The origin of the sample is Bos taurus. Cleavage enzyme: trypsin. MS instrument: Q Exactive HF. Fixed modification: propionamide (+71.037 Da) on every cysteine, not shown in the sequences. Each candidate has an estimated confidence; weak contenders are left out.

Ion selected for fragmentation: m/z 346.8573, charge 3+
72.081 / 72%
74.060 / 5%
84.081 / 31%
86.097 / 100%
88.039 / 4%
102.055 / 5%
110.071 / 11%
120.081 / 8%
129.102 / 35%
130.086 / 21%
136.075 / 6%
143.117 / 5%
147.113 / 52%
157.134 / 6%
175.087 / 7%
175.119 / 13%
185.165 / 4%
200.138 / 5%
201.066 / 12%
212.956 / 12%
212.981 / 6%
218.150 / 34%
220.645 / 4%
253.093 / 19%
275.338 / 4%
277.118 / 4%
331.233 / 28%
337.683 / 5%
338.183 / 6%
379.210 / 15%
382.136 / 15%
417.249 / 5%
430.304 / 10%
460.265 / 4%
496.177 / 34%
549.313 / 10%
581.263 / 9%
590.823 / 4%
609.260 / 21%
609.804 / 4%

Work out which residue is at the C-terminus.
Residue: lysine (K).

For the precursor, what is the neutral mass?
The value is 1037.550 Da, the product of (m/z − 1.00728) and 3.

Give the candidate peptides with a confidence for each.
  DHENIVIAK (0.99)

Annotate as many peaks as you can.
* 86.097 = immonium L/I
* 72.081 = immonium V
* 147.113 = y1
* 129.102 = y1-H2O
* 218.150 = y2
* 496.177 = b4
* 84.081 = immonium K-NH3
* 331.233 = y3
* 130.086 = y1-NH3
* 609.260 = b5
* 253.093 = b2
* 382.136 = b3
* 110.071 = immonium H
* 430.304 = y4
* 74.060 = y1(2+)
* 102.055 = immonium E
* 200.138 = y2-H2O
* 88.039 = a1

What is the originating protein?
Protein disulfide-isomerase (P4HB, P05307), residues 418 to 426.

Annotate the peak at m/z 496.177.
m/z 496.177 is identified as b4, representing the first 4 residues (DHEN), charge 1+.

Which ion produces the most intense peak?
What appears at m/z 86.097 is immonium L/I, namely the immonium ion of leucine or isoleucine.

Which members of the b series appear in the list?
b2, b3, b4 and b5.